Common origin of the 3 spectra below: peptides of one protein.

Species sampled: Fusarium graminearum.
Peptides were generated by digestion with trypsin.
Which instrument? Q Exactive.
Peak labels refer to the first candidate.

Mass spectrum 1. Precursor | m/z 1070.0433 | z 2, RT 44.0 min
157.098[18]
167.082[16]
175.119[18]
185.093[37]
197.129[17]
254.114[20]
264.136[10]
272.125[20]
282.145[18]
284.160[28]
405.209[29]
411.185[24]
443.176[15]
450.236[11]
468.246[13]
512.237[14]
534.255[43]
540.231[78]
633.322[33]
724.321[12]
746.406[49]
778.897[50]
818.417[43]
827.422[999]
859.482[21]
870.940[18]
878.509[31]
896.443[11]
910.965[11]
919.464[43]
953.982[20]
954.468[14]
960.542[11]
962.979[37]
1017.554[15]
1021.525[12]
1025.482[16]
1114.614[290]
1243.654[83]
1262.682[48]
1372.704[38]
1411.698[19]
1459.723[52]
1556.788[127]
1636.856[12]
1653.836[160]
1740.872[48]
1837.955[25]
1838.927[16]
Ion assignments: 827.422 -> y15++; 1114.614 -> y10; 1653.836 -> y15; 1556.788 -> y14; 1243.654 -> y11; 540.231 -> int(PPSEE); 1459.723 -> y13; 778.897 -> y14++; 746.406 -> y6; 1740.872 -> y16; 919.464 -> y17++; 534.255 -> y4; 818.417 -> y15-H2O++; 1372.704 -> y12; 185.093 -> int(SP); 962.979 -> y18++; 633.322 -> y5; 405.209 -> y3; 284.160 -> b3-H2O; 859.482 -> y7; 953.982 -> y18-H2O++; 272.125 -> int(SPS); 254.114 -> int(SPS-H2O); 157.098 -> int(SP-CO); 175.119 -> y1; 870.940 -> y16++; 282.145 -> int(PSP); 197.129 -> b2-H2O; 1025.482 -> b10; 167.082 -> int(SP-H2O); 443.176 -> int(PSEE); 1017.554 -> y9; 954.468 -> y18-NH3++; 468.246 -> b5-H2O; 896.443 -> b9; 960.542 -> y8; 264.136 -> int(PSP-H2O)
Top candidate: LTSPSPPSEEPGTILVETER
Confidence in the match: 99%

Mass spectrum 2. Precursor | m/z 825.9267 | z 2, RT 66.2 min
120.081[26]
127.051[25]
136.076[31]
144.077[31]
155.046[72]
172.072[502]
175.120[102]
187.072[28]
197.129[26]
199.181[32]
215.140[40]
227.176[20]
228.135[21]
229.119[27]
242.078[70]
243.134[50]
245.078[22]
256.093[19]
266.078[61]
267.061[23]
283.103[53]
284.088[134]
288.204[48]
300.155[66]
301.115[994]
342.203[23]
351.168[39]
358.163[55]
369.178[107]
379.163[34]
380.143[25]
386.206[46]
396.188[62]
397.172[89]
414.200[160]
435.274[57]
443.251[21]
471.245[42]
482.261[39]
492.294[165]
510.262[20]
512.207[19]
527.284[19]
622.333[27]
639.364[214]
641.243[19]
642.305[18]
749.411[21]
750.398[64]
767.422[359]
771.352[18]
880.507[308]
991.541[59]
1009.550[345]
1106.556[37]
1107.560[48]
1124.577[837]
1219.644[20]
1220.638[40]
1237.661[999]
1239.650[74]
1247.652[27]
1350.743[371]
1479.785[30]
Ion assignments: 1237.661 -> y10; 301.115 -> b3; 1124.577 -> y9; 172.072 -> b2; 1350.743 -> y11; 767.422 -> y6; 1009.550 -> y8; 880.507 -> y7; 639.364 -> y5; 492.294 -> y4; 414.200 -> b4; 284.088 -> b3-NH3; 175.120 -> y1; 397.172 -> b4-NH3; 155.046 -> b2-NH3; 300.155 -> int(GEI); 750.398 -> y6-NH3; 396.188 -> b4-H2O; 991.541 -> y8-H2O; 435.274 -> y3; 358.163 -> int(LDE); 283.103 -> b3-H2O; 243.134 -> int(EI); 288.204 -> y2; 1107.560 -> y9-NH3; 386.206 -> a4; 471.245 -> int(EILD); 215.140 -> int(EI-CO); 1220.638 -> y10-NH3; 1106.556 -> y9-H2O; 199.181 -> int(IL-CO); 144.077 -> a2; 1479.785 -> y12; 187.072 -> int(GE); 622.333 -> y5-NH3; 229.119 -> int(LD); 120.081 -> Imm-F; 342.203 -> int(ILD); 245.078 -> int(DE); 510.262 -> b5-NH3; 227.176 -> int(IL); 1219.644 -> y10-H2O; 527.284 -> b5; 642.305 -> b6; 771.352 -> b7
Top candidate: NGEILDEIQFGFLR
Confidence in the match: 99%

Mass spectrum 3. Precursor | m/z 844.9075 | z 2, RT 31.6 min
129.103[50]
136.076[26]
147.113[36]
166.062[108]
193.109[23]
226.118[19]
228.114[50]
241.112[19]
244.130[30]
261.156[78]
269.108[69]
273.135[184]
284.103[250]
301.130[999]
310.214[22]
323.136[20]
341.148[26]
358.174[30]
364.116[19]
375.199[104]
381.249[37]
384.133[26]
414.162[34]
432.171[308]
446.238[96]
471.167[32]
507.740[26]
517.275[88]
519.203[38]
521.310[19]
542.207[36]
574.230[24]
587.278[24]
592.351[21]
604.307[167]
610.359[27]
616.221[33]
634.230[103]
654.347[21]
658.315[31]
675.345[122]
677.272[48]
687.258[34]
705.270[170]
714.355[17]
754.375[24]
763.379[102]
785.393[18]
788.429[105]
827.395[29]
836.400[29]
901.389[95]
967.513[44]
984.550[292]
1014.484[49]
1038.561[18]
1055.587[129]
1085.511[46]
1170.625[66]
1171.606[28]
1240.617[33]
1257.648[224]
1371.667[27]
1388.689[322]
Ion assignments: 301.130 -> b2; 1388.689 -> y14; 432.171 -> b3; 984.550 -> y10; 1257.648 -> y13; 273.135 -> a2; 705.270 -> b6; 604.307 -> y6; 1055.587 -> y11; 675.345 -> y7; 788.429 -> y8; 375.199 -> y3; 634.230 -> b5; 763.379 -> y15++; 446.238 -> y4; 901.389 -> b8; 517.275 -> y5; 261.156 -> y2; 269.108 -> int(HM); 1170.625 -> y12; 129.103 -> y1-H2O; 1014.484 -> b9; 677.272 -> a6; 1085.511 -> b10; 519.203 -> b4; 381.249 -> int(APVL); 147.113 -> y1; 687.258 -> b6-H2O; 414.162 -> b3-H2O; 616.221 -> b5-H2O; 1240.617 -> y13-NH3; 471.167 -> int(HMSD); 658.315 -> y7-NH3; 244.130 -> y2-NH3; 358.174 -> y3-NH3; 836.400 -> precursor-NH3++; 1371.667 -> y14-NH3; 507.740 -> b9++; 136.076 -> Imm-Y; 754.375 -> y15-H2O++; 587.278 -> y6-NH3; 310.214 -> int(PVL); 241.112 -> int(HM-CO); 1038.561 -> y11-NH3
Top candidate: YHMSDAPVLASAANNK
Confidence in the match: 99%

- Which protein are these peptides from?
  N-acetyltransferase domain-containing protein (FUG_LOCUS431746, A0A2H3FE47, Gibberella zeae).

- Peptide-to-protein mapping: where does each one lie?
  LTSPSPPSEEPGTILVETER (7-26), YHMSDAPVLASAANNK (32-47), NGEILDEIQFGFLR (191-204).

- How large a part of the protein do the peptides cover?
  Residue count: 50 covered of 214 total (23%).